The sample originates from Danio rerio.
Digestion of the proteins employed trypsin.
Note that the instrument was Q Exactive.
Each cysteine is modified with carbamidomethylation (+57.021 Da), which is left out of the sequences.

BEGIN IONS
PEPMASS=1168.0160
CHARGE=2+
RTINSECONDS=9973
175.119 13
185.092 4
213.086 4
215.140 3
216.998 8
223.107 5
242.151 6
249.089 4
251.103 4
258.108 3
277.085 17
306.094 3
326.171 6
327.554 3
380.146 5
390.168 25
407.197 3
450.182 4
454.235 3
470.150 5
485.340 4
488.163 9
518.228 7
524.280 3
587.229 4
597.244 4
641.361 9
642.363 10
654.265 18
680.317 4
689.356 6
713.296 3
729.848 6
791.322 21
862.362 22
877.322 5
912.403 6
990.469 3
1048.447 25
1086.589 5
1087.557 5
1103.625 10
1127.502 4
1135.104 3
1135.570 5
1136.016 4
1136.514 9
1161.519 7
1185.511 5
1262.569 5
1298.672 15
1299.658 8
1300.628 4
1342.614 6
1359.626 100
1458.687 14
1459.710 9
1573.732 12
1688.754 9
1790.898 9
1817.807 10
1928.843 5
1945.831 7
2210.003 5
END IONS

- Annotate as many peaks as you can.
  175.119 = y1 +R, 450.182 = y3 +CD, 597.244 = y4 +F, 654.265 = y5 +G, 791.322 = y6 +H, 862.362 = y7 +A, 1048.447 = y8 +W, 1161.519 = y9 +L, 1262.569 = y10 +T, 1359.626 = y11 +P, 680.317 = y11^2, 1458.687 = y12 +V, 729.848 = y12^2, 1573.732 = y13 +D, 1688.754 = y14 +D, 1817.807 = y15 +E, 1945.831 = y16 +Q, 277.085 = b2 +M(ox)E, 390.168 = b3 +I, 518.228 = b4 +Q, 877.322 = b7 +EDD, 1342.614 = y11-NH3, 1928.843 = y16-NH3, 213.086 = b2-CH4SO, 326.171 = b3-CH4SO, 249.089 = a2, 1136.016 = p-CH4SO^2, 215.140 = int TL, 242.151 = int IQ, 258.108 = int QE, 488.163 = int QEDD, 1136.514 = p-CH4SO^2 isotope

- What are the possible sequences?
  #1 M(ox)EIQEDDVPTLWAHGFCDR - 99%

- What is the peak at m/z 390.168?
  It is b3 at m/z 390.168: the first 3 residues (MEI), charge 1+.